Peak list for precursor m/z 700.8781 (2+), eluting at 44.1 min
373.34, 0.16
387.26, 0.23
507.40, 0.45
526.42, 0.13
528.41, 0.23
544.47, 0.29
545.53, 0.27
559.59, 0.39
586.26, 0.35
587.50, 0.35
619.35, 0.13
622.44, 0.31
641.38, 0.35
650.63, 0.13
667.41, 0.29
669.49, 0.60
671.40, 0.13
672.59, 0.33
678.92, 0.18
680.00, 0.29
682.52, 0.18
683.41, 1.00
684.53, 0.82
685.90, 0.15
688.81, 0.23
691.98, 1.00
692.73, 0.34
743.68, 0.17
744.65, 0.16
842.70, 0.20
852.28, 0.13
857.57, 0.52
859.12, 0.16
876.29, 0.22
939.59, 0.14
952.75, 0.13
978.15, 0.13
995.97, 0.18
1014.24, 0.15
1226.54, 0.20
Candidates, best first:
1. ASNGDVNALTAVIR - 85%
2. another sequence or form - 15%
Theoretical neutral mass: 1399.7419 Da
Mass error: -0.2 ppm
Intensity explained: 32%
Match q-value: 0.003
Protein: Ankyrin repeat domain-containing protein 55 (ANKRD55, Q3KP44)
Measured neutral mass: 1399.742 Da
Termini: one end was not made by the enzyme
Residues the ladder does not order: A1-V6, T10-A11, V12-I13
Fragment annotation:
373.34, 0.16 = n/a
387.26, 0.23 = y3
507.40, 0.45 = n/a
526.42, 0.13 = b6-H2O
528.41, 0.23 = n/a
544.47, 0.29 = b6
545.53, 0.27 = n/a
559.59, 0.39 = y5
586.26, 0.35 = n/a
587.50, 0.35 = n/a
619.35, 0.13 = n/a
622.44, 0.31 = n/a
641.38, 0.35 = b7-NH3
650.63, 0.13 = n/a
667.41, 0.29 = n/a
669.49, 0.60 = n/a
671.40, 0.13 = n/a
672.59, 0.33 = y6
678.92, 0.18 = n/a
680.00, 0.29 = n/a
682.52, 0.18 = n/a
683.41, 1.00 = n/a
684.53, 0.82 = n/a
685.90, 0.15 = n/a
688.81, 0.23 = n/a
691.98, 1.00 = parent-H2O++
692.73, 0.34 = n/a
743.68, 0.17 = y7
744.65, 0.16 = n/a
842.70, 0.20 = b9
852.28, 0.13 = n/a
857.57, 0.52 = y8
859.12, 0.16 = n/a
876.29, 0.22 = n/a
939.59, 0.14 = n/a
952.75, 0.13 = n/a
978.15, 0.13 = n/a
995.97, 0.18 = n/a
1014.24, 0.15 = n/a
1226.54, 0.20 = b13

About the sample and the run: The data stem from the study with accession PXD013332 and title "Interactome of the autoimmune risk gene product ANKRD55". The biological material was derived from Homo sapiens. Conditions of this sample: strain: HEK293; material: cells; genotype: overexpression of FLAG-ANKRD55 isoform 001; extract: total protein extract, FLAG immunoprecipitate; method: nanoLC-MS/MS, LTQ Orbitrap XL, DDA CID. Proteolysis: trypsin. Frag. method: CID. Low-resolution MS/MS; allow 0.5 m/z on fragment masses.